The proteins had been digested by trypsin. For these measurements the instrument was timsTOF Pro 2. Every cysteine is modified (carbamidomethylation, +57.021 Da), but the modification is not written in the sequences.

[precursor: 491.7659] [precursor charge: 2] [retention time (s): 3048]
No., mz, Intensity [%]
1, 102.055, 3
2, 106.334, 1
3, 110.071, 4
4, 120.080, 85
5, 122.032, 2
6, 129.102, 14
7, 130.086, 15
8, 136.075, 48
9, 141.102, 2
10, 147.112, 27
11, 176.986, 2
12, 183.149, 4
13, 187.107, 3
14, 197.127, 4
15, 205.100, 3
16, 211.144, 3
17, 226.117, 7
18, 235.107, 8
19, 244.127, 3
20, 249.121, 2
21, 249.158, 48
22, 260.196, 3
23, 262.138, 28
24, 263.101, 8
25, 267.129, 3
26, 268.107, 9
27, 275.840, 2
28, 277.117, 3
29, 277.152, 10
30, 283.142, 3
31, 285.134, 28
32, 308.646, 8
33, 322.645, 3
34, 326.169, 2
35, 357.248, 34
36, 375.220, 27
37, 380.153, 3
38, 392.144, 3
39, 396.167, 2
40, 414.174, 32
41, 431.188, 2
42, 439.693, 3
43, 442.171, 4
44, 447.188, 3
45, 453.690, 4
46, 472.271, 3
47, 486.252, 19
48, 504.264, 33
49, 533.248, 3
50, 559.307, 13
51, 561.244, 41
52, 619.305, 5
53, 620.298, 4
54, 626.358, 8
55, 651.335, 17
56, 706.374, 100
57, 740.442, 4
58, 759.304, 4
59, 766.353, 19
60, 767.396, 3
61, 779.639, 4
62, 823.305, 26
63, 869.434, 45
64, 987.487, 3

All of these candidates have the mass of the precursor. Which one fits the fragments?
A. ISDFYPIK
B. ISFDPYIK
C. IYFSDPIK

Answer: C
Ion matches (b and y): 4 for A, 3 for B and 8 for C.

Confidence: 99%
Annotated peaks: 120.080 -> F immonium, 129.102 -> y1-H2O, 130.086 -> y1-NH3, 136.075 -> Y immonium, 147.112 -> y1, 183.149 -> PI-CO internal, 211.144 -> PI internal, 235.107 -> FS internal, 249.158 -> a2, 260.196 -> y2, 277.152 -> b2, 326.169 -> DPI internal, 357.248 -> y3, 447.188 -> FSDP internal, 472.271 -> y4, 559.307 -> y5, 706.374 -> y6, 869.434 -> y7
Likely co-fragmented peptide: FHEFM(ox)DFELDK (3+), giving 262.138 -> y2, 285.134 -> b2, 375.220 -> y3, 414.174 -> b3, 504.264 -> y4, 561.244 -> b4, 651.335 -> y5, 766.353 -> y6, 823.305 -> b6